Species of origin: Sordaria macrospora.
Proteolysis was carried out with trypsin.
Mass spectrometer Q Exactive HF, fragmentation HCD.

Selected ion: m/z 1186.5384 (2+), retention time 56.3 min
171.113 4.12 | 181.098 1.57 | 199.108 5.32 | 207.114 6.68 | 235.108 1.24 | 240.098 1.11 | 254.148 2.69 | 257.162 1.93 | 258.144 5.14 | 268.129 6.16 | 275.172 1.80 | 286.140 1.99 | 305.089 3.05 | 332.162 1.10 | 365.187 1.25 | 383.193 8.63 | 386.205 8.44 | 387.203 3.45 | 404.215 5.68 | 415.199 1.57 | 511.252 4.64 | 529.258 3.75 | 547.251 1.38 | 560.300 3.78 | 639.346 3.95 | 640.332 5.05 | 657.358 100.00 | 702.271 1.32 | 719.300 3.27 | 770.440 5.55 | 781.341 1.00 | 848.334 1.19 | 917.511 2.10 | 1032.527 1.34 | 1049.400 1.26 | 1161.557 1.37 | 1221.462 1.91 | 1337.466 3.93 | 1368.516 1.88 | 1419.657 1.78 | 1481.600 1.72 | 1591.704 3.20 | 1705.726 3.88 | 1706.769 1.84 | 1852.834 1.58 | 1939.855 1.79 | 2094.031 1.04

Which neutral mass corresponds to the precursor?
Neutral mass: 2371.062 Da; formula: (m/z − 1.00728) × 2.

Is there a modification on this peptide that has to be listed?
No, none.

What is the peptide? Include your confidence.
1) AYPTSFNGDEEEDFIPGVEQK [firm]

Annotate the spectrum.
int PT-CO at 171.113, int PT-H2O at 181.098, int PT at 199.108, a2 at 207.114, b2 at 235.108, int PGV at 254.148, y2-H2O at 257.162, y2-NH3 at 258.144, int PTS-H2O at 268.129, y2 at 275.172, int PTS at 286.140, b3 at 332.162, int PGVE at 383.193, y3-H2O at 386.205, y3 at 404.215, b4-H2O at 415.199, int PGVEQ at 511.252, int PTSFN at 547.251, y5 at 560.300, y6-H2O at 639.346, y6-NH3 at 640.332, y6 at 657.358, y7 at 770.440, b7 at 781.341, y8 at 917.511, y9 at 1032.527, y10 at 1161.557, y12 at 1419.657, y14 at 1591.704, y15 at 1705.726, y16 at 1852.834, y17 at 1939.855